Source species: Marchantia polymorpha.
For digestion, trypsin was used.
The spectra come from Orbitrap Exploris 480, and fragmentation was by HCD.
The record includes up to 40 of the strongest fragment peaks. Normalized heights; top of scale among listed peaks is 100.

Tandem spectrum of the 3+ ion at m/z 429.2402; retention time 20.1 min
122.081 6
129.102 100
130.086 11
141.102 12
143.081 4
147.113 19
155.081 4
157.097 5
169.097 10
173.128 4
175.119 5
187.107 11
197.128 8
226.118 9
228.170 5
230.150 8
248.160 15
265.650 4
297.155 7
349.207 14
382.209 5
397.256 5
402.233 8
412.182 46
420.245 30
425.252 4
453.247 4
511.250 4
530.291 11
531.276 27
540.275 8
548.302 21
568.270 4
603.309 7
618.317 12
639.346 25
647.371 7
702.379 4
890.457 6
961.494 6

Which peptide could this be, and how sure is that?
VKPAGADVQATTK [0.99]

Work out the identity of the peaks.
y1 (147.113), y2 (248.160), y3 (349.207), y4 (420.245), y5 (548.302), y6 (647.371), y9 (890.457), y10 (961.494), b2 (228.170), b7 (639.346), y1-H2O (129.102), y1-NH3 (130.086), y2-H2O (230.150), y4-H2O (402.233), y5-H2O (530.291), y5-NH3 (531.276), y5-H2O++ (265.650), internal-PA-CO (141.102), internal-PA (169.097), internal-PAG (226.118), internal-PAGA (297.155), internal-PAGAD (412.182), internal-PAGADV (511.250)

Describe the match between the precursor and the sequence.
We calculate m/z 429.2419, so the error is -3.9 ppm.